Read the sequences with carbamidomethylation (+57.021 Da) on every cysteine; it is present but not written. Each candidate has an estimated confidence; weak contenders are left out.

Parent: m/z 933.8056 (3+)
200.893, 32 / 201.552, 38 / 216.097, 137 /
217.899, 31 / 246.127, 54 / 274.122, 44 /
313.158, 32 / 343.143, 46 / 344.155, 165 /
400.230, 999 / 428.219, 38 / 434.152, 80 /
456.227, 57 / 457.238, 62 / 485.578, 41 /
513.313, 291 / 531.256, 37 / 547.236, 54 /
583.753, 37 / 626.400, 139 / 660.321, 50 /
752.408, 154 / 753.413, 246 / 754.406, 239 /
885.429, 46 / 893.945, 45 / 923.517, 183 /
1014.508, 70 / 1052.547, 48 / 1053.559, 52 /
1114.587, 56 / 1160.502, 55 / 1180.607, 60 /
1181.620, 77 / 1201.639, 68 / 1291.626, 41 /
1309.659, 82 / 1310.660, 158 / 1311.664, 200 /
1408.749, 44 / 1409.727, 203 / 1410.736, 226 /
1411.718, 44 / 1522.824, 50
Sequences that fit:
- CICILGSPIPNTSNASSCQIIIPQR	0.90
Modified residues: only the fixed ones
Monoisotopic mass: 2798.3877 Da
Mass error: +2.6 ppm
Intensity explained: 45%
Backbone bonds with an ion: 9 of 24
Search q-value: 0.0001
Organism: Toxoplasma gondii
Order not shown by the fragments: C1-I2, G6-I9, P10-A15, S16-I20, P23-R25
Fragment annotation: y3 = 400.23; y4 = 513.31; y5 = 626.40; y10 = 1201.64; b2 = 274.12; b3 = 434.15; b4 = 547.24; b5 = 660.32; b9 = 1014.51; y24-NH3 2+ = 1311.66; a2 = 246.13; NT internal = 216.10

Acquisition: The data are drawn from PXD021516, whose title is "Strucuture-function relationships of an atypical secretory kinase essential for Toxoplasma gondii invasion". The specimen is from Toxoplasma gondii GT1. Toxoplasma gondii tachyzoites with the rhoptry kinase RON13 knocked down were compared with parental parasites. RON4 was immunoprecipitated and analysed by mass spectrometry to study the RON complex. The study aims to show how RON13 affects phosphorylation and invasion. Peptides were generated by digestion with trypsin. Measured on Q Exactive Plus.